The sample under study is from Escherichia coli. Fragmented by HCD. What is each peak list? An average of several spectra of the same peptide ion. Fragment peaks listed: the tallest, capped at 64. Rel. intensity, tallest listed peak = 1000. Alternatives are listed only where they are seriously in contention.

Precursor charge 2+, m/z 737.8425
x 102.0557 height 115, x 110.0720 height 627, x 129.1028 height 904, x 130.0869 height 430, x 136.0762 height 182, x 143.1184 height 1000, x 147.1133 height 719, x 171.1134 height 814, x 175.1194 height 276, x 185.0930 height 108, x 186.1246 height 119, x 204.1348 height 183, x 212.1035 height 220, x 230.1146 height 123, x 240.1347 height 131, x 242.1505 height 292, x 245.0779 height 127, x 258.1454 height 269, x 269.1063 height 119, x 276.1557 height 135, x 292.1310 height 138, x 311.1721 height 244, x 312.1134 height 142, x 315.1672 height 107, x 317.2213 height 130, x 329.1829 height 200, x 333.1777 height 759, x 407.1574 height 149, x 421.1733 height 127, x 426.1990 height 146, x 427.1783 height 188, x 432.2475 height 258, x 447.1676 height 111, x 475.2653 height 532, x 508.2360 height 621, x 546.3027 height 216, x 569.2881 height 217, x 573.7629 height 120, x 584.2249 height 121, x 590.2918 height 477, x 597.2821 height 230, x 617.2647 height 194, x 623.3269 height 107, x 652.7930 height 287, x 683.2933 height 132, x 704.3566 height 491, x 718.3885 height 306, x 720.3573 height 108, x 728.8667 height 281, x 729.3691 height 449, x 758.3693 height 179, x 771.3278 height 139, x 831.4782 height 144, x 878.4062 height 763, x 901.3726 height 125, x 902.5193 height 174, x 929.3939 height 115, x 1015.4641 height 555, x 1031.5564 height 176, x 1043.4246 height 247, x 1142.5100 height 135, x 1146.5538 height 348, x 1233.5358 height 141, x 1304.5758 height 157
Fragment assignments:
  147.1133 y1 +K
  276.1557 y2 +E
  333.1777 y3 +G
  432.2475 y4 +V
  704.3566 y7 +SAN
  878.4062 y8 +C(pam)
  1015.4641 y9 +H
  508.2360 y9²⁺
  1233.5358 y11 +SM
  1304.5758 y12 +A
  652.7930 y12²⁺
  171.1134 b2 +GI
  242.1505 b3 +A
  329.1829 b4 +S
  597.2821 b6 +MH
  771.3278 b7 +C(pam)
  929.3939 b9 +SA
  1142.5100 b11 +NV
  129.1028 y1-H2O
  130.0869 y1-NH3
  258.1454 y2-H2O
  315.1672 y3-H2O
  311.1721 b4-H2O
  143.1184 a2
  569.2881 a6
  269.1063 internal-MH
  312.1134 internal-HC(pam)
  427.1783 internal-ASMH
  447.1676 internal-C(pam)SAN
  102.0557 imm. E
  110.0720 imm. H
Likeliest peptide: GIASMHC(pam)SANVGEK - 0.99
Modifications: propionamide on C7
Explained intensity: 63%
Bond coverage: 11 of 13